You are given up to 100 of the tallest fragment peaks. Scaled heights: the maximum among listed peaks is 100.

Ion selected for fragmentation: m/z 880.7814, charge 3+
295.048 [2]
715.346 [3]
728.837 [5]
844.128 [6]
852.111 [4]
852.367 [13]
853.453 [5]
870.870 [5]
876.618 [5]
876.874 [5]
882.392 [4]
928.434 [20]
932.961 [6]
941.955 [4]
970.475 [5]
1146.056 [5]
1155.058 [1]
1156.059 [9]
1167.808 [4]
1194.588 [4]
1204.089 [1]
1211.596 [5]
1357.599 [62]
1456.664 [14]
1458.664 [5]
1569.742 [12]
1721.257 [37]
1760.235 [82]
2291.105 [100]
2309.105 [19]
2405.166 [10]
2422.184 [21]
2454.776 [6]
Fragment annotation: 2291.11 -> b21-H2O, 1357.60 -> b11, 2422.18 -> b22, 928.43 -> b8, 2309.11 -> b21, 1456.66 -> b12, 1569.74 -> b13, 2405.17 -> b22-NH3, 932.96 -> b16-H2O^2+, 1146.06 -> b21-H2O^2+, 970.48 -> b17^2+, 1211.60 -> b22^2+, 728.84 -> b12^2+, 941.96 -> b16^2+, 1155.06 -> b21^2+
Proposed peptide: IIRGDDEEWNEVLNKAGPNASIIS
Confidence in the match: 0.90
PTMs: none | Chemical formula: C114H182N32O40 | Precursor error: +1.2 ppm | Explained intensity: 59% | Backbone bonds with an ion: 8 of 23 | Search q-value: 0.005 | Protein: RNA cytidine acetyltransferase (NAT10, Q9H0A0) | Species: Homo sapiens | Observed mass: 2639.322 Da

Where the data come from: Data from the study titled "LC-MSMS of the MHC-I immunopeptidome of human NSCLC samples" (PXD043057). Species of origin: Homo sapiens. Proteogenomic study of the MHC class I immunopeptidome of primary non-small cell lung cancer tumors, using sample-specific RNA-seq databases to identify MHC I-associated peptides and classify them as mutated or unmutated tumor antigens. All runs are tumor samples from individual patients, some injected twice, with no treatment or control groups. Experimental condition: material: lung tumor tissue; clinical group: non-small cell lung carcinoma; extract: MHC class I immunoprecipitation (W6/32), eluted peptides. No protease digestion was performed before the peptides were measured. Acquisition instrument: orbitrap.